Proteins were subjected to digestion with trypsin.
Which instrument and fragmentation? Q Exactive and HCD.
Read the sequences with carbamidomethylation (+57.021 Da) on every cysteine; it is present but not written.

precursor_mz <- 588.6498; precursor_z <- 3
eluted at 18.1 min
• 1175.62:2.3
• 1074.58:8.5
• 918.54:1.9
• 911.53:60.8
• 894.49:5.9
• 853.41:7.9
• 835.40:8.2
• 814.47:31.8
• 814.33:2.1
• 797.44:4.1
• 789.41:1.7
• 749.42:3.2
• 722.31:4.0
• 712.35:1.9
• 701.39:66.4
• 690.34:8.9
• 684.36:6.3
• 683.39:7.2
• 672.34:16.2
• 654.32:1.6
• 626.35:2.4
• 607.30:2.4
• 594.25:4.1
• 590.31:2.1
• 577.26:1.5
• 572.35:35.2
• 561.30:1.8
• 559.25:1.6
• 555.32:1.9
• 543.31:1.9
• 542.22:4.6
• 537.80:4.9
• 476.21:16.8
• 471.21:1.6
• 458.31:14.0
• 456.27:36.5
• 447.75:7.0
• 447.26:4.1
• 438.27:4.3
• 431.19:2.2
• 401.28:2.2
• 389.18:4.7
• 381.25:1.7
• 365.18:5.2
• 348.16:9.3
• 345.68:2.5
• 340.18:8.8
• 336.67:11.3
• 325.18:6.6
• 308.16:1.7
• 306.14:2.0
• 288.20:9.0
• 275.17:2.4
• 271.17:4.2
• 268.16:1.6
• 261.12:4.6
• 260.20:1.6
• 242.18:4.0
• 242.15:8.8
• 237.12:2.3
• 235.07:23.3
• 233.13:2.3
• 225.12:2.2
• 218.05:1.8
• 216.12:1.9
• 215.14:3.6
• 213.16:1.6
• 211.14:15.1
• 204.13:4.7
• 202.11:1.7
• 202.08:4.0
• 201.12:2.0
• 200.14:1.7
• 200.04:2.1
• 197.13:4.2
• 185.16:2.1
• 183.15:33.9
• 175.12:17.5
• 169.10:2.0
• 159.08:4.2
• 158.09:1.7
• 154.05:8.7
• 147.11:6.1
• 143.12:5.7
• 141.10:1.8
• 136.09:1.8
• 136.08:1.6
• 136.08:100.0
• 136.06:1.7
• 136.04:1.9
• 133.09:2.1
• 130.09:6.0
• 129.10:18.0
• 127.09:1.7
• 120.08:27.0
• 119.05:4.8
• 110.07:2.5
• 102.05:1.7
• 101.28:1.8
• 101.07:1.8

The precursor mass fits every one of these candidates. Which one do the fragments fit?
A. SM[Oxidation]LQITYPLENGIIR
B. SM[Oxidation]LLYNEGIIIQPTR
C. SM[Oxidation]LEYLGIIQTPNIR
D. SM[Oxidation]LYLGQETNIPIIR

Option A, SM[Oxidation]LQITYPLENGIIR.

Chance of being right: 0.99
Assignments: 136.08 -> immonium Y, 701.39 -> y6, 911.53 -> y8, 456.27 -> y8^2+, 572.35 -> y5, 183.15 -> int PL-CO, 814.47 -> y7, 235.07 -> b2, 175.12 -> y1, 476.21 -> b4, 672.34 -> b6-H2O, 211.14 -> int PL, 458.31 -> y4, 348.16 -> b3, 288.20 -> y2, 690.34 -> b6, 340.18 -> int PLE, 242.15 -> int LQ, 1074.58 -> y9, 835.40 -> b7-H2O, 853.41 -> b7, 683.39 -> y6-H2O, 447.75 -> y8-NH3^2+, 684.36 -> y6-NH3, 894.49 -> y8-NH3, 537.80 -> y9^2+, 389.18 -> int M[Oxidation]LQ, 261.12 -> int M[Oxidation]L, 197.13 -> int IT-H2O, 271.17 -> y2-NH3, 447.26 -> y8-H2O^2+, 797.44 -> y7-NH3, 215.14 -> int IT, 626.35 -> b6-CH4SO, 1175.62 -> y10, 233.13 -> int M[Oxidation]L-CO, 401.28 -> y3, 555.32 -> y5-NH3, 101.07 -> immonium Q, 158.09 -> y1-NH3, 102.05 -> immonium E, 789.41 -> b7-CH4SO